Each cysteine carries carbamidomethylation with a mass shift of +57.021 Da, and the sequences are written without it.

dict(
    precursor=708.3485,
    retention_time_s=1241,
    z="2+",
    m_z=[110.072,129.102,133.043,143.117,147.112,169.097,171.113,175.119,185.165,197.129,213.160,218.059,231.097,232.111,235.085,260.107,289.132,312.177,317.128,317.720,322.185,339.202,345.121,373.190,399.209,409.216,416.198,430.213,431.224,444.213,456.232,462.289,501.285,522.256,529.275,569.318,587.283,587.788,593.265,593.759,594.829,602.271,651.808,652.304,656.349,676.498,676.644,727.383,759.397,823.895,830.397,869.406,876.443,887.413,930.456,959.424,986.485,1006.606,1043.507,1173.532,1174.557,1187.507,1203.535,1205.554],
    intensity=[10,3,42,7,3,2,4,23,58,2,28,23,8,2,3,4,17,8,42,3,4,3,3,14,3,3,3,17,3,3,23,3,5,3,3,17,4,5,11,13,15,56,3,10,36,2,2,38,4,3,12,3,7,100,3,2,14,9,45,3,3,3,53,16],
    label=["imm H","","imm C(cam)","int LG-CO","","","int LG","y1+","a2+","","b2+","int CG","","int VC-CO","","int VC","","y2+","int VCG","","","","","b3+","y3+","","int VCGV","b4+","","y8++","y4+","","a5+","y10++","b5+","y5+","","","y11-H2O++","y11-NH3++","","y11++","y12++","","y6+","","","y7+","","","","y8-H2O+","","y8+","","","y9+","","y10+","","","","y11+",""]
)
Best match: LVCGVCASLGSHR [almost certain, 99%]
PTMs: only the fixed ones; Molecular formula: C57H98N20O18S2; Calculated mass: 1414.6809 Da; Precursor error: +1.1 ppm; Explained intensity: 81%; Bonds covered: 12 of 12; Neutral mass: 1414.682 Da

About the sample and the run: In terms of species, the sample is from Homo sapiens. Sample conditions: run type: fraction series; strain: MHCC97H; material: cells; health: hepatocellular carcinoma; method: Q Exactive, data-dependent LC-MS/MS; fraction: fraction 13. Acquired with HCD fragmentation.